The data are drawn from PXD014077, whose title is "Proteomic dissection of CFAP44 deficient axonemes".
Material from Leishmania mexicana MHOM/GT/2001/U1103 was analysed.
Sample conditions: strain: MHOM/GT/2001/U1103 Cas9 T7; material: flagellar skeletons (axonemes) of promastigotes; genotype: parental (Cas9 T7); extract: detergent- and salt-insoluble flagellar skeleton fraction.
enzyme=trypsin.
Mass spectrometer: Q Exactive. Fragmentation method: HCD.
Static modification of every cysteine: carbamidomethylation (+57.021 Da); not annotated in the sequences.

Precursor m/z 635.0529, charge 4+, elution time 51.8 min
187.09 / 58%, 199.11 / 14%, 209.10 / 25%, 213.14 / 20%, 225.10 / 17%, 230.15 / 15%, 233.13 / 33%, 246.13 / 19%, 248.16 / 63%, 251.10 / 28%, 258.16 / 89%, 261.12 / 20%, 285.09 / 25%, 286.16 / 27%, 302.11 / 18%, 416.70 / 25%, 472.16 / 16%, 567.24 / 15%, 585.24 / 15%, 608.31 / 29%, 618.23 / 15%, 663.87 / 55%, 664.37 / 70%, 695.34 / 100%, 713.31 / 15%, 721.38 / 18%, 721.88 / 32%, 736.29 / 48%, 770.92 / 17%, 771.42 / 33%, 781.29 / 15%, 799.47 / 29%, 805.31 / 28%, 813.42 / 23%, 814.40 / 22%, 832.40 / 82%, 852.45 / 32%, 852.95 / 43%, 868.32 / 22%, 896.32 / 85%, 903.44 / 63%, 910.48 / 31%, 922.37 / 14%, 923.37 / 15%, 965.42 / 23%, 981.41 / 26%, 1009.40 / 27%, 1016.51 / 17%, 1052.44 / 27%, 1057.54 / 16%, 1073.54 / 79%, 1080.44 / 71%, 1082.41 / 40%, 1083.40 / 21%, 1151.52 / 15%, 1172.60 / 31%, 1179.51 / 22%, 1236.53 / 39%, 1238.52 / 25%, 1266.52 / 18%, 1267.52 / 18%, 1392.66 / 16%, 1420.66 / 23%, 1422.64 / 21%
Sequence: VWDYDRGECIAVGLAHSCSITK 90%
Mods: only the fixed ones | Elemental formula: C109H169N31O35S2 | Theoretical neutral mass: 2536.1839 Da | Mass error: -0.5 ppm | Protein match: Cilia- and flagella-associated protein 52 (LMXM_28_1110, E9AZS9) | Residues: 576-597 | Taxon: Leishmania mexicana | Precursor neutral mass: 2536.182 Da
Assignments:
248.16	y2
608.31	y5
695.34	y6
832.40	y7
416.70	y7^2+
903.44	y8
1016.51	y9
1073.54	y10
1172.60	y11
286.16	b2
230.15	y2-18
258.16	a2
472.16	internal HSCS